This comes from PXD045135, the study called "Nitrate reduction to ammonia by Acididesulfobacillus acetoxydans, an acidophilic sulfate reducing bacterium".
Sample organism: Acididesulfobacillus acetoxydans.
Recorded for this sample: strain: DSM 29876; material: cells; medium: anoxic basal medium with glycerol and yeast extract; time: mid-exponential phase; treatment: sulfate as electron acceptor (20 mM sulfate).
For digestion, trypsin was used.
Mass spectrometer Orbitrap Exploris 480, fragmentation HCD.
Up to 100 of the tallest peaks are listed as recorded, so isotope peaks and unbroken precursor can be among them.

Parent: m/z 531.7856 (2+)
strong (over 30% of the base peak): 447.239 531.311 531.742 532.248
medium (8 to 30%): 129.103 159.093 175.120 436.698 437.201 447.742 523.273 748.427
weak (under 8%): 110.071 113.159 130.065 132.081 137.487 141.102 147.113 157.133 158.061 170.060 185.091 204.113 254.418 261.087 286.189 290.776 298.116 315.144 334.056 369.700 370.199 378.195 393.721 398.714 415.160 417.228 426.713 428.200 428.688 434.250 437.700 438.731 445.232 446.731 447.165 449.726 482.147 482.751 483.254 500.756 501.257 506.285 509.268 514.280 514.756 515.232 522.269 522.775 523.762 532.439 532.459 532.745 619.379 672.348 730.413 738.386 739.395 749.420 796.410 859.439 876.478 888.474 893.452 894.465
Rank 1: WQELKSSGK
Chance of being right: 0.99
PTMs: none
Elemental formula: C47H75N13O15
Mass error: +5.7 ppm
Taxon: Acididesulfobacillus acetoxydans
Observed mass: 1061.557 Da
Explained peaks: 129.10 y(1)-H2O+; 147.11 y(1)+; 159.09 immonium W; 298.12 b(2)-NH3+; 315.14 b(2)+; 378.20 y(4)+; 449.73 b(8)-H2O++; 506.29 y(5)+; 522.78 p-H2O++; 523.27 p-NH3++; 619.38 y(6)+; 730.41 y(7)-H2O+; 748.43 y(7)+; 859.44 b(7)+; 876.48 y(8)+